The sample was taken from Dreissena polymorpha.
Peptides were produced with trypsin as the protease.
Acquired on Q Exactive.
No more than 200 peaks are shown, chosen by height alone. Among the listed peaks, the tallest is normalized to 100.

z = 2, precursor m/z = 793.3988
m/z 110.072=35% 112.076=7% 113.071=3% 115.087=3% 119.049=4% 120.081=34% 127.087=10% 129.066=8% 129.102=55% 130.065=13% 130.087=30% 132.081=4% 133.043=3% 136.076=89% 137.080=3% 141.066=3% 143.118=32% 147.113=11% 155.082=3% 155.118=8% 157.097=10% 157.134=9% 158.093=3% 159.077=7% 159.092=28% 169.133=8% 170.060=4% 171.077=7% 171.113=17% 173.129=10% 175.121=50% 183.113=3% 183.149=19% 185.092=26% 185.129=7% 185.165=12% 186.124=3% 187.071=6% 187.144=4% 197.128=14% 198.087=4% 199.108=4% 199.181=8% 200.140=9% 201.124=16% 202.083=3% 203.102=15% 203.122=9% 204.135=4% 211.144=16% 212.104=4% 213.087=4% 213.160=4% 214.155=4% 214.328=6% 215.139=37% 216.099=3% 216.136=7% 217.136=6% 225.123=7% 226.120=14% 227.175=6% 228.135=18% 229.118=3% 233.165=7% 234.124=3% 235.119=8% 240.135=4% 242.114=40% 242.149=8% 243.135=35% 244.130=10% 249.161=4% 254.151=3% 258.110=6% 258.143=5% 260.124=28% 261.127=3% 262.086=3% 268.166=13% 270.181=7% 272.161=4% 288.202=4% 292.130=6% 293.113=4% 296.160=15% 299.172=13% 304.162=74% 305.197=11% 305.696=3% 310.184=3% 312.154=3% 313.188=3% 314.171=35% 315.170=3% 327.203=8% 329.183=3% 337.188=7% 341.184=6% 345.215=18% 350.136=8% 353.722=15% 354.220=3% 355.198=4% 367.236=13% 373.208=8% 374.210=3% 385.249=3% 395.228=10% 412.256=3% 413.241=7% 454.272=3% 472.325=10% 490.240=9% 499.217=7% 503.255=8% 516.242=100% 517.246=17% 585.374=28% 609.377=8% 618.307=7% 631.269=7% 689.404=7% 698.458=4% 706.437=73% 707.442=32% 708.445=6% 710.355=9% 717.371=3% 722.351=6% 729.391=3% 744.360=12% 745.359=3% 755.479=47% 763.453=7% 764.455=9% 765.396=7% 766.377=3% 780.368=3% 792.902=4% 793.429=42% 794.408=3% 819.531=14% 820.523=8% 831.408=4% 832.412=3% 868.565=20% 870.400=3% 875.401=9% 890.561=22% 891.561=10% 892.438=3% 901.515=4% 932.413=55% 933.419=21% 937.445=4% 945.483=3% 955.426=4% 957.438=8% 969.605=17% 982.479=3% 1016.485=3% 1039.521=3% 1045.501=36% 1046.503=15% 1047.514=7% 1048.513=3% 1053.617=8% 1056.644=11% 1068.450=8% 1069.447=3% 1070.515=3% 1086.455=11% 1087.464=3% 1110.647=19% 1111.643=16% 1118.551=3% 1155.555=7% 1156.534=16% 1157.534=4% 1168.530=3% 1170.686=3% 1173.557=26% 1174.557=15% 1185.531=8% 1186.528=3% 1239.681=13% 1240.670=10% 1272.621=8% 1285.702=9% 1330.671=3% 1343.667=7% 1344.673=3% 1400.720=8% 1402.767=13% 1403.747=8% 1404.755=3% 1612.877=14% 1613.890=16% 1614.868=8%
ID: ELAVQLGMLDPDER, 99%
Modified residues: none; Calculated mass: 1584.7818 Da; Error: +0.8 ppm; Matched intensity: 28%; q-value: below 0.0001; Observed mass: 1584.783 Da; Order not shown by the fragments: E1-L2, P11-D12
Identified fragments:
y1-17	158.093
y1	175.121
a2	215.139
b2-18	225.123
b2	243.135
b3-18	296.160
int. AVQ	299.172
y2	304.162
b3	314.171
a4	385.249
b4-18	395.228
int. LAVQ	412.256
b4	413.241
y4-17	499.217
y4	516.242
y4 isotope	517.246
y5	631.269
y6	744.360
y6 isotope	745.359
y7	875.401
y8	932.413
y8 isotope	933.419
y9	1045.501
y9 isotope	1046.503
y9 2nd isotope	1047.514
y9 3rd isotope	1048.513
y10-18	1155.555
y10-17	1156.534
y10-17 isotope	1157.534
y10	1173.557
y10 isotope	1174.557
y11	1272.621
y12	1343.667
y12 isotope	1344.673